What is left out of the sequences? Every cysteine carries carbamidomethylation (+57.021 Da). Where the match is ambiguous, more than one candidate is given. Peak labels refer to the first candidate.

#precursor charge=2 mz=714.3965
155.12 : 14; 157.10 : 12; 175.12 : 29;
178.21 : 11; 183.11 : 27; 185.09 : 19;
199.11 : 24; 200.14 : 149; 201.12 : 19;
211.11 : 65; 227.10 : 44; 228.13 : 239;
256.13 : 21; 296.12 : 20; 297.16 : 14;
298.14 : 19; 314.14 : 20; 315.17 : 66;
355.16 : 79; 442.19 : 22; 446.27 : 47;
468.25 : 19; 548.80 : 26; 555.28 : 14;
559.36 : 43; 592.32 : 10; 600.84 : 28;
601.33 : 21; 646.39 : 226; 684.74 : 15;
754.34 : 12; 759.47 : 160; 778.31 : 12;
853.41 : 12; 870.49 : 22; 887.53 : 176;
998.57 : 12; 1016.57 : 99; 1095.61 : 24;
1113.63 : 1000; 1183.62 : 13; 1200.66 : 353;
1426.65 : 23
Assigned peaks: 1113.63 y10; 1200.66 y11; 228.13 b2; 646.39 y6; 887.53 y8; 759.47 y7; 200.14 a2; 1016.57 y9; 355.16 int. PEQ; 315.17 b3; 211.11 b2-NH3; 446.27 y4; 227.10 int. PE; 559.36 y5; 175.12 y1; 600.84 y11++; 183.11 int. LS-H2O; 548.80 y10-NH3++; 199.11 int. PE-CO; 442.19 int. SPEQ; 314.14 int. SPE; 296.12 int. SPE-H2O; 185.09 int. SP; 468.25 int. PEQI; 298.14 b3-NH3; 201.12 int. LS; 297.16 b3-H2O; 555.28 int. PEQIS; 998.57 y9-H2O; 157.10 int. SP-CO; 592.32 y11-NH3++
Likeliest peptide: NLSPEQISLSALR
Match confidence: near certain
Not ruled out: none
Modified residues: none; Formula: C61H106N18O21; Calculated mass: 1426.7780 Da; Matched intensity: 94%; Bond coverage: 9 of 12; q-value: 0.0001; Residues the ladder does not order: N1-L2, S10-L12

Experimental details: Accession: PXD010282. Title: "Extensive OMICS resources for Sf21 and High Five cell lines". The study covers Spodoptera frugiperda and Trichoplusia ni. Sample conditions: strain: High Five; material: cells; extract: tryptic peptides, high pH reversed-phase prefractionated; method: MaxQuant Andromeda peak list, HCD FTMS. The digesting enzyme was trypsin. Charge deconvolution was applied to those fragments whose charge was readable.